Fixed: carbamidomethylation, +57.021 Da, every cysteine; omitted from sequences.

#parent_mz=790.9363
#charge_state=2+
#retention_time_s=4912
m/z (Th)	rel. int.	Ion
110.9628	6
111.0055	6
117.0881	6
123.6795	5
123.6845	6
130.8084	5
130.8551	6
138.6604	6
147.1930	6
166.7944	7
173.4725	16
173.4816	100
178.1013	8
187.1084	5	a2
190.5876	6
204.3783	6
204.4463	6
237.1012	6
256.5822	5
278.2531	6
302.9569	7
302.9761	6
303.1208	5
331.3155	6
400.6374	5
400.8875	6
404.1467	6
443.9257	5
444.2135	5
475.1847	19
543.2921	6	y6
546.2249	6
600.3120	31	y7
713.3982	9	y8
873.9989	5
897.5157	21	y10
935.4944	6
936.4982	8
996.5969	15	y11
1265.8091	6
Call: VDAGEIVALIGPNGAGK
Assignment confidence: probable
Modified residues: none | Mass error: +0.7 ppm | Share of listed intensity explained: 21% | Cleavages seen: 5 of 16 | Protein match: High-affinity branched-chain amino acid ABC transporter, ATP binding protein (DVU_0550, Q72EM7) | Protein positions: 27-43 | Taxon: Nitratidesulfovibrio vulgaris | Precursor neutral mass: 1579.858 Da | Order not fixed by the main ion series: V1-I6, A8-L9, P12-K17

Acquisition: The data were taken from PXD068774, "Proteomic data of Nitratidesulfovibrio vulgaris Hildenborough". Species of origin: Nitratidesulfovibrio vulgaris str. Hildenborough. Experimental condition: strain: Hildenborough DSM 644; material: whole cell pellet; treatment: no sulfamethoxazole; dose: 0 µM; medium: hydrogen, acetate, sulfate; time: day 31, late stationary phase; extract: tryptic digest of crude extract. Digest: trypsin. Mass spectrometer Orbitrap Fusion, fragmentation HCD.